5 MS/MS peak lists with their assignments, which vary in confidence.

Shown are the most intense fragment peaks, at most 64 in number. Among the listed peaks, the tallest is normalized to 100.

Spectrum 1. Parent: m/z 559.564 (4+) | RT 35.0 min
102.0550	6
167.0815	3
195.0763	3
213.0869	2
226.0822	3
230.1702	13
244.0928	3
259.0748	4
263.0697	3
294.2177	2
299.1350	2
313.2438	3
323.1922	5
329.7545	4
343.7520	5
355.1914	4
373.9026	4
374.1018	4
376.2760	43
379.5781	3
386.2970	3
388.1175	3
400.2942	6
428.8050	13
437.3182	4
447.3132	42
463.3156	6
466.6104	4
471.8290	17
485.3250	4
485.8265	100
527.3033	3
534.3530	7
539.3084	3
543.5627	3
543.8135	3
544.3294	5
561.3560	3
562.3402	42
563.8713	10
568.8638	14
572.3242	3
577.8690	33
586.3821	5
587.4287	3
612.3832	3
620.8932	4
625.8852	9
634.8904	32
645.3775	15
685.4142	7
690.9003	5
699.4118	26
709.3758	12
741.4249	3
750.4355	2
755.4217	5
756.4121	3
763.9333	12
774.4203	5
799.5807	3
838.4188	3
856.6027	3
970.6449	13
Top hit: (+229.16)-K(+229.16)VLGNPSNEEM(+15.99)N(+0.98)AK(+229.16) (0.99)
Monoisotopic mass: 2234.2185 Da
Share of listed intensity explained: 81%
Backbone bonds with an ion: 13 of 13
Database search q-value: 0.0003
Protein: Myosin light chain 1/3, skeletal muscle isoform (Myl1, P05977)
Measured neutral mass: 2234.227 Da
Stretches of unproven order: none
Explained peaks: 376.2760 [y1+ +K(+229.16)], 447.3132 [y2+ +A], 562.3402 [y3+ +N(+0.98)], 709.3758 [y4+ +M(+15.99)], 355.1914 [y4++], 838.4188 [y5+ +E], 587.4287 [b1+ +(+229.16)-K(+229.16)], 294.2177 [b1++], 343.7520 [b2++ +V], 799.5807 [b3+ +L], 400.2942 [b3++], 856.6027 [b4+ +G], 428.8050 [b4++], 970.6449 [b5+ +N], 485.8265 [b5++], 534.3530 [b6++ +P], 577.8690 [b7++ +S], 634.8904 [b8++ +N], 699.4118 [b9++ +E], 763.9333 [b10++ +E], 544.3294 [y3-H2O+], 645.3775 [y4-CH4SO+], 323.1922 [y4-CH4SO++], 774.4203 [y5-CH4SO+], 568.8638 [b7-H2O++], 625.8852 [b8-H2O++], 690.9003 [b9-NH3++], 755.4217 [b10-NH3++], 543.5627 [prec-CH4SO++++], 226.0822 [int. NE-H2O], 244.0928 [int. NE], 263.0697 [int. M(+15.99)N(+0.98)], 299.1350 [int. NPS], 102.0550 [imm(E)], 230.1702 [tag ion], 543.8135 [prec-CH4SO++++ iso1]

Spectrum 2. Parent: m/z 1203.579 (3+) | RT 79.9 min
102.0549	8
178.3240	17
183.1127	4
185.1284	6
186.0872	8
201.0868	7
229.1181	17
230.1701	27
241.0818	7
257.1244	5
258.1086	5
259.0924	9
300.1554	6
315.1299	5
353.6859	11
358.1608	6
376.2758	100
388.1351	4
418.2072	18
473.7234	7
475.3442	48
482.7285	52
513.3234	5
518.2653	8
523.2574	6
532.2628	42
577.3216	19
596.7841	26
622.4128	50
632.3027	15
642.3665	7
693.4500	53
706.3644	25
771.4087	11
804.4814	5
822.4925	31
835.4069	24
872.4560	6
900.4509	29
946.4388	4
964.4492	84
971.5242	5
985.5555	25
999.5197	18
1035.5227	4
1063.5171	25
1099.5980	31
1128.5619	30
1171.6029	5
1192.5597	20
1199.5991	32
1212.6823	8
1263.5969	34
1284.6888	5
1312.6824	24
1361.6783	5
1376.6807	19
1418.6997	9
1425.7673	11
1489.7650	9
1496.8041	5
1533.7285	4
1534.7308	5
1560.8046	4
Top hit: (+229.16)-M(+15.99)K(+72.02)EEEVEALLAGQEDSNGC(+45.99)INYEAFVK(+229.16) (0.75)
Measured neutral mass: 3607.715 Da
Explained peaks: 376.2758 [y1+ +K(+229.16)], 475.3442 [y2+ +V], 622.4128 [y3+ +F], 693.4500 [y4+ +A], 822.4925 [y5+ +E], 985.5555 [y6+ +Y], 1099.5980 [y7+ +N], 1212.6823 [y8+ +I], 1361.6783 [y9+ +C(+45.99)], 1418.6997 [y10+ +G], 577.3216 [b2+ +(+229.16)-M(+15.99)K(+72.02)], 706.3644 [b3+ +E], 353.6859 [b3++], 835.4069 [b4+ +E], 418.2072 [b4++], 964.4492 [b5+ +E], 482.7285 [b5++], 1063.5171 [b6+ +V], 532.2628 [b6++], 1192.5597 [b7+ +E], 596.7841 [b7++], 1263.5969 [b8+ +A], 632.3027 [b8++], 1376.6807 [b9+ +L], 1489.7650 [b10+ +L], 1560.8046 [b11+ +A], 804.4814 [y5-H2O+], 513.3234 [b2-CH4SO+], 642.3665 [b3-CH4SO+], 771.4087 [b4-CH4SO+], 900.4509 [b5-CH4SO+], 946.4388 [b5-H2O+], 473.7234 [b5-H2O++], 999.5197 [b6-CH4SO+], 523.2574 [b6-H2O++], 1128.5619 [b7-CH4SO+], 1199.5991 [b8-CH4SO+], 1312.6824 [b9-CH4SO+], 1425.7673 [b10-CH4SO+], 1496.8041 [b11-CH4SO+], 1035.5227 [a6+], 185.1284 [int. AL], 186.0872 [int. GQ], 201.0868 [int. EA], 229.1181 [int. EV], 241.0818 [int. EE-H2O], 257.1244 [int. AGQ], 258.1086 [int. QE], 259.0924 [int. EE], 300.1554 [int. VEA], 315.1299 [int. GQE], 358.1608 [int. EEV], 388.1351 [int. EEE], 102.0549 [imm(E)], 230.1701 [tag ion]

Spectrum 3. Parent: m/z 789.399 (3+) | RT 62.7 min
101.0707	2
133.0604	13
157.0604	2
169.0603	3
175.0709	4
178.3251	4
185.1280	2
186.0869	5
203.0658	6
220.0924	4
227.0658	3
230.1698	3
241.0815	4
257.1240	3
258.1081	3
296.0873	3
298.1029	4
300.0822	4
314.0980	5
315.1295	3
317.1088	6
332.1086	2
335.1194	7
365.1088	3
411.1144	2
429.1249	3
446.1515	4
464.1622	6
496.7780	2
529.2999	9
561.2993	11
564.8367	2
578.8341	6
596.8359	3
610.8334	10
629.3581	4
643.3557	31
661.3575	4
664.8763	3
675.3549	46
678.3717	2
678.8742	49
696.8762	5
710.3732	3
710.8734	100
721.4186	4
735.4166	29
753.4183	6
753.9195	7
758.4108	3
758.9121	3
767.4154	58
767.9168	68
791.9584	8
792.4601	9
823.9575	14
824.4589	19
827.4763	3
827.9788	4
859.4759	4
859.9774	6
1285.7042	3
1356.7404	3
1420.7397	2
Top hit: (+229.16)-M(+15.99)K(+229.16)EEEVEALLAGQEDSN (0.99)
Monoisotopic mass: 2365.1725 Da
Share of listed intensity explained: 65%
Backbone bonds with an ion: 12 of 16
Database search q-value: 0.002
Protein: Myosin light chain 1/3, skeletal muscle isoform (Myl1, P05977)
Measured neutral mass: 2365.175 Da
Stretches of unproven order: M1-E4, G12-Q13
Explained peaks: 133.0604 [y1+ +N], 220.0924 [y2+ +S], 335.1194 [y3+ +D], 464.1622 [y4+ +E], 496.7780 [b4++], 561.2993 [b5++ +E], 610.8334 [b6++ +V], 675.3549 [b7++ +E], 1420.7397 [b8+ +A], 710.8734 [b8++], 767.4154 [b9++ +L], 823.9575 [b10++ +L], 859.4759 [b11++ +A], 203.0658 [y2-NH3+], 317.1088 [y3-H2O+], 446.1515 [y4-H2O+], 1285.7042 [b7-CH4SO+], 1356.7404 [b8-CH4SO+], 758.4108 [b9-H2O++], 185.1280 [int. AL], 186.0869 [int. GQ], 257.1240 [int. AGQ], 258.1081 [int. QE], 314.0980 [int. EDS-H2O], 315.1295 [int. GQE], 332.1086 [int. EDS], 101.0707 [imm(Q)], 230.1698 [tag ion], 758.9121 [b9-H2O++ iso1], 767.9168 [b9++ iso1], 824.4589 [b10++ iso1], 859.9774 [b11++ iso1]

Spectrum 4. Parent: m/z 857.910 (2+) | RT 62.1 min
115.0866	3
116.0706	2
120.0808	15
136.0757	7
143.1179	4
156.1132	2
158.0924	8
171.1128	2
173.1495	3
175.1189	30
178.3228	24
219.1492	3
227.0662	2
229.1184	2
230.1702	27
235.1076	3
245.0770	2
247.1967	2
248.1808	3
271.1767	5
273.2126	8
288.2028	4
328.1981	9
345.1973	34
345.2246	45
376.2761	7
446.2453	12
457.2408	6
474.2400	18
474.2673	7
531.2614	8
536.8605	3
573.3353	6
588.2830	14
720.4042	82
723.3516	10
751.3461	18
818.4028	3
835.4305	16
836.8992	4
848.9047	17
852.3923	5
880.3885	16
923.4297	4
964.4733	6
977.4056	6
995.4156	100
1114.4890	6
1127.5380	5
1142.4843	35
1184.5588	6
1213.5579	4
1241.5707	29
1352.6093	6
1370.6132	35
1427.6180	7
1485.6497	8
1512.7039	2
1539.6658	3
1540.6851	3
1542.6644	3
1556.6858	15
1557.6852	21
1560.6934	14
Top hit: (+229.16)-DQ(+0.98)GGYEDFVEGLR (0.99)
Monoisotopic mass: 1713.8049 Da
Share of listed intensity explained: 74%
Backbone bonds with an ion: 12 of 12
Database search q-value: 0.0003
Protein: Myosin light chain 1/3, skeletal muscle isoform (Myl1, P05977)
Measured neutral mass: 1713.805 Da
Stretches of unproven order: none
Explained peaks: 175.1189 [y1+ +R], 288.2028 [y2+ +L], 345.2246 [y3+ +G], 474.2673 [y4+ +E], 573.3353 [y5+ +V], 720.4042 [y6+ +F], 835.4305 [y7+ +D], 964.4733 [y8+ +E], 1127.5380 [y9+ +Y], 1184.5588 [y10+ +G], 345.1973 [b1+ +(+229.16)-D], 474.2400 [b2+ +Q(+0.98)], 531.2614 [b3+ +G], 588.2830 [b4+ +G], 751.3461 [b5+ +Y], 880.3885 [b6+ +E], 995.4156 [b7+ +D], 1142.4843 [b8+ +F], 1427.6180 [b11+ +VEG], 158.0924 [y1-NH3+], 271.1767 [y2-NH3+], 328.1981 [y3-NH3+], 457.2408 [y4-NH3+], 818.4028 [y7-NH3+], 977.4056 [b7-H2O+], 446.2453 [a2+], 723.3516 [a5+], 852.3923 [a6+], 1114.4890 [a8+], 848.9047 [prec-H2O++], 143.1179 [int. GL-CO], 171.1128 [int. GL], 227.0662 [int. ED-H2O], 229.1184 [int. VE], 245.0770 [int. ED], 120.0808 [imm(F)], 136.0757 [imm(Y)], 230.1702 [tag ion]

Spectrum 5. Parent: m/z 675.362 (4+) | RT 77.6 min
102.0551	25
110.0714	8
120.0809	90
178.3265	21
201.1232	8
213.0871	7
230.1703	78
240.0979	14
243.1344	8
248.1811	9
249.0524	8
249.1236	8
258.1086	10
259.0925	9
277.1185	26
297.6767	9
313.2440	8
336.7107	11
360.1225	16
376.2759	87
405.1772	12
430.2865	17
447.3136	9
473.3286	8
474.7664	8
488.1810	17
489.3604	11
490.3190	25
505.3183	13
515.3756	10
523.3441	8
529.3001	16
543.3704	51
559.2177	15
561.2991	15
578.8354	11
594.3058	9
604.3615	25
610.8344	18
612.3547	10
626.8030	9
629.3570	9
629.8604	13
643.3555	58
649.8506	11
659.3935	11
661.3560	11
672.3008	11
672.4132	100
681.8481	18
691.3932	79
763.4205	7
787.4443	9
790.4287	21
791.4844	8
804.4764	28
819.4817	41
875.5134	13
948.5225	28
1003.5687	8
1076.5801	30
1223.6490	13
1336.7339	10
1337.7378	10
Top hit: (+229.16)-K(+72.02)IEFEQFLPMMQAISNNK(+229.16) (0.75)
Measured neutral mass: 2697.419 Da
Explained peaks: 376.2759 [y1+ +K(+229.16)], 490.3190 [y2+ +N], 604.3615 [y3+ +N], 691.3932 [y4+ +S], 804.4764 [y5+ +I], 875.5134 [y6+ +A], 1003.5687 [y7+ +Q], 430.2865 [b1+ +(+229.16)-K(+72.02)], 543.3704 [b2+ +I], 672.4132 [b3+ +E], 336.7107 [b3++], 819.4817 [b4+ +F], 948.5225 [b5+ +E], 474.7664 [b5++], 1076.5801 [b6+ +Q], 1223.6490 [b7+ +F], 1336.7339 [b8+ +L], 787.4443 [y5-NH3+], 515.3756 [a2+], 791.4844 [a4+], 201.1232 [int. IS], 240.0979 [int. EQ-H2O], 243.1344 [int. IE], 249.1236 [int. EF-CO], 258.1086 [int. EQ], 277.1185 [int. EF], 405.1772 [int. FEQ], 102.0551 [imm(E)], 120.0809 [imm(F)], 230.1703 [tag ion], 1337.7378 [b8+ iso1]

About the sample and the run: The sample was prepared from Mus musculus. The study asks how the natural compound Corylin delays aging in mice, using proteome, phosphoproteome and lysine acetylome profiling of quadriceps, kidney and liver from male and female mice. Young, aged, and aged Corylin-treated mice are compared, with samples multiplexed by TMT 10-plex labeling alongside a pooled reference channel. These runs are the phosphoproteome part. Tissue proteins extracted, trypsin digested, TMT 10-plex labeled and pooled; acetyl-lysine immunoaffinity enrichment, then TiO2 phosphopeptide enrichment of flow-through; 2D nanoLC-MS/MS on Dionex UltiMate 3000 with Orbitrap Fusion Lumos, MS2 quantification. Recorded for this sample: strain: C57BL/6J; material: quadriceps muscle; extract: TiO2 phosphopeptide enrichment (acetyl-lysine flow-through); sex: male; mixed groups: young, aged, aged + Corylin, pooled reference. Digestion of the proteins employed trypsin. Instrument used: Orbitrap Fusion Lumos.